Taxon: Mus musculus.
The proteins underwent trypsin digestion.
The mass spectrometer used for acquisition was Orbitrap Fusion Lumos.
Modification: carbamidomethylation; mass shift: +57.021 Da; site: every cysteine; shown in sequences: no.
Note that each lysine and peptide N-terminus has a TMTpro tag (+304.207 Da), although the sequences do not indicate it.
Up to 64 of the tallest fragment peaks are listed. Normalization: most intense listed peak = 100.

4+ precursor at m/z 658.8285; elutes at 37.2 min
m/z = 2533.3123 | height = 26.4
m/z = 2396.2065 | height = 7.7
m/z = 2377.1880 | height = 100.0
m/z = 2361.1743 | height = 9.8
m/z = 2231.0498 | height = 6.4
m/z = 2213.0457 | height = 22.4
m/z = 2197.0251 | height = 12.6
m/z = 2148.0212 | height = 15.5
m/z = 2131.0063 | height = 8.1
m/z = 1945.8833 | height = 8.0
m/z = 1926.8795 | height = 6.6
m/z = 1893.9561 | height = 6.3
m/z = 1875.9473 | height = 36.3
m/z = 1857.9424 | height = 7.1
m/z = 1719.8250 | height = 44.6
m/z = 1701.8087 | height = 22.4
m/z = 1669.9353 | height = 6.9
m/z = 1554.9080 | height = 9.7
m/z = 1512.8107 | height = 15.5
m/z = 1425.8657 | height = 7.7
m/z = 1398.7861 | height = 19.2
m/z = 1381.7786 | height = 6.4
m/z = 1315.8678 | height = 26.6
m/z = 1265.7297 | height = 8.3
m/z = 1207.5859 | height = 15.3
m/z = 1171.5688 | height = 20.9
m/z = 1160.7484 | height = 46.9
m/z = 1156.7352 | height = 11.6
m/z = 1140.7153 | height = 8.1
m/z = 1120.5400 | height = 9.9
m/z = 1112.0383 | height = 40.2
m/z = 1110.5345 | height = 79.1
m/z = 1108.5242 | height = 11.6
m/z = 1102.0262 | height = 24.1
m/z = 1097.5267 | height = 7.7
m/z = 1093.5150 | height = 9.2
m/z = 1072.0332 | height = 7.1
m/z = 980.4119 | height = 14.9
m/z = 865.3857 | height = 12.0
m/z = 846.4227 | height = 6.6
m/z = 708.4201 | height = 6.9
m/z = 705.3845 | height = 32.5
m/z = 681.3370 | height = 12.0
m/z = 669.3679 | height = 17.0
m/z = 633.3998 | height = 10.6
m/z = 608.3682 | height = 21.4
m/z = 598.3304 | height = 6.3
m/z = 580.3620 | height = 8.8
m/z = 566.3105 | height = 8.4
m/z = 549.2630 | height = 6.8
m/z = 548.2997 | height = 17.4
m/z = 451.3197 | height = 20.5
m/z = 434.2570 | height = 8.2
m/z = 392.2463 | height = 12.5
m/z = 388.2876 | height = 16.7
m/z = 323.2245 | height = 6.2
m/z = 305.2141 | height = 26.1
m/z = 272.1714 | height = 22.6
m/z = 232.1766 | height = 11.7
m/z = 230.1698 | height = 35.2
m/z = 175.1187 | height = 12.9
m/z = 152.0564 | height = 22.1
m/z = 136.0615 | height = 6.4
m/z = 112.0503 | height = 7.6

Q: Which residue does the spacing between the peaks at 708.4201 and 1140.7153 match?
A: For a gap of 432.2952, the match is lysine (K) with a TMTpro tag, with residue mass 432.3021.

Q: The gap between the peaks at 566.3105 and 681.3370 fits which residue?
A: Difference 115.0265, in line with aspartate (D) (residue mass 115.0269).

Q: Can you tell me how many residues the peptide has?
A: Peptide length = 14 residues.

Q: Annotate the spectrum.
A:
451.3197	y1 +K
580.3620	y2 +E
708.4201	y3 +Q
1140.7153	y4 +K
1425.8657	y6 +ER
1554.9080	y7 +E
1669.9353	y8 +D
392.2463	b1 +S
566.3105	b3 +SS
681.3370	b4 +D
1072.0332	y13-H3PO4^2+
548.2997	b3-H2O
865.3857	b6-H3PO4
980.4119	b7-H3PO4
305.2141	tag ion

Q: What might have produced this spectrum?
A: SSSDS[Phospho]DDEERKQEK
Estimated confidence: 98%